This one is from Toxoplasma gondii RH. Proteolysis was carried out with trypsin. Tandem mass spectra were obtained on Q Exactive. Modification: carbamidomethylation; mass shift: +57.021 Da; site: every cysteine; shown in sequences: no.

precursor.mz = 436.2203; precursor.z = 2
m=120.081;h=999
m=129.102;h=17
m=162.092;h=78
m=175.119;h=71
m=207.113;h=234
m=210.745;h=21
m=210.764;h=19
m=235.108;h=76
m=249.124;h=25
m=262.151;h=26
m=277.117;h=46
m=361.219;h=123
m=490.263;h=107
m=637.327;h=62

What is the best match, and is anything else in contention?
FSFEVSR (confident, 99%)

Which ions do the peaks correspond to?
imm. F (120.081), y1 (175.119), a2 (207.113), b2 (235.108), internal FE-CO (249.124), y2 (262.151), internal FE (277.117), y3 (361.219), y4 (490.263), y5 (637.327)

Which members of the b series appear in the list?
b2.

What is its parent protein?
Acetyl-CoA carboxylase ACC1 (TGVEG_221320, B9QH60), residues 901 to 907 (not unique: other genes encoding it, 1).